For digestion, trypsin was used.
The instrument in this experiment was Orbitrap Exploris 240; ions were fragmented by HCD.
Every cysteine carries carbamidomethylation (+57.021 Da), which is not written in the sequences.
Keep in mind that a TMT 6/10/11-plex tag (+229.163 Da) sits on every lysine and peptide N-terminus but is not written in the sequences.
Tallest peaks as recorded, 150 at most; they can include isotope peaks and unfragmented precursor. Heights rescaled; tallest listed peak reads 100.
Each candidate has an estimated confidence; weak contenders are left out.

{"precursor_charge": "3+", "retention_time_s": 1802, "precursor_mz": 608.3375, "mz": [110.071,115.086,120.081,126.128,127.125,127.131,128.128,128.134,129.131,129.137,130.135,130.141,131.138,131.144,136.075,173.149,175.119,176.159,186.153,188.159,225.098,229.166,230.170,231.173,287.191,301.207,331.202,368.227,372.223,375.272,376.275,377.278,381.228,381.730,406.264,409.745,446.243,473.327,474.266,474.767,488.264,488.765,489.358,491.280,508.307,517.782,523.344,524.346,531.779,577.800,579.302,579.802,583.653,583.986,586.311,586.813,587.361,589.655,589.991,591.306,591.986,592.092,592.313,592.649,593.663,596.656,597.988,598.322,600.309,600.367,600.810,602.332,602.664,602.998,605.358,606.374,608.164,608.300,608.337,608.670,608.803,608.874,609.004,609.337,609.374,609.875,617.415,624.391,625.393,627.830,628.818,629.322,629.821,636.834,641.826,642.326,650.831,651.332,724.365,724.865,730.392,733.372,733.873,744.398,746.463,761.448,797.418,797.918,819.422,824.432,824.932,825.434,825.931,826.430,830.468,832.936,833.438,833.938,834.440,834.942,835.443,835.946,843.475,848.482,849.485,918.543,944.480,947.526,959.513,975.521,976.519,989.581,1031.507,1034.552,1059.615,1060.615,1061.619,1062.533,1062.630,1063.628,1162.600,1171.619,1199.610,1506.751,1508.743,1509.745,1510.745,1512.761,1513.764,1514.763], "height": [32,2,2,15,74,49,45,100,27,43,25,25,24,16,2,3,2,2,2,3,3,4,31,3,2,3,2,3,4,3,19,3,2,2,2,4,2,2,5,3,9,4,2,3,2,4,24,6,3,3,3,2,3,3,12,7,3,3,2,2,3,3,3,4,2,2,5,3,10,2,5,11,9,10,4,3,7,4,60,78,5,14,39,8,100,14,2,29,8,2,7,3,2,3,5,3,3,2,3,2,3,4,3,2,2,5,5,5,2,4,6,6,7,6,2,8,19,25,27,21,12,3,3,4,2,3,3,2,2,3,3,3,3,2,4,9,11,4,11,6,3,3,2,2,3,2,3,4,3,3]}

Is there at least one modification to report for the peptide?
Yes. Modification(s): methylation on R4.

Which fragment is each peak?
110.071 Imm-H, 120.081 Imm-F, 126.128 tag reporter, 127.125 tag reporter, 127.131 tag reporter, 128.128 tag reporter, 128.134 tag reporter, 129.131 tag reporter, 129.137 tag reporter, 130.135 tag reporter, 130.141 tag reporter, 131.138 tag reporter, 131.144 tag reporter, 230.170 intact tag, 231.173 intact tag 13C, 287.191 b1, 331.202 b4^2, 372.223 y4-H2O^2, 376.275 y1, 377.278 y1 13C, 381.228 y4^2, 406.264 a2, 488.264 b8^2, 488.765 b8^2 13C, 491.280 b3, 523.344 y2, 524.346 y2 13C, 531.779 b9^2, 591.306 b10-H2O^2, 600.309 b10^2, 600.810 b10^2 13C, 602.332 precursor-H2O^3, 602.664 precursor-H2O^3 13C, 602.998 precursor-H2O^3 13C2, 606.374 y3-H2O, 608.337 precursor^3, 608.670 precursor^3 13C, 609.004 precursor^3 13C2, 609.337 precursor^3 13C3, 624.391 y3, 625.393 y3 13C, 641.826 b11-H2O^2, 642.326 b11-H2O^2 13C, 650.831 b11^2, 651.332 b11^2 13C, 724.365 b12^2, 724.865 b12^2 13C, 761.448 y4, 830.468 y5-H2O, 848.482 y5, 849.485 y5 13C, 947.526 a8, 959.513 y6-H2O, 975.521 b8, 976.519 b8 13C, 1162.600 y9, 1171.619 a10, 1199.610 b10

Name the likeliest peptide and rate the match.
GFGR[Methyl]GGAESHTFK 85%

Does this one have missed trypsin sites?
There are none.

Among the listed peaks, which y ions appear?
y1, y2, y3, y4, y5 and y9.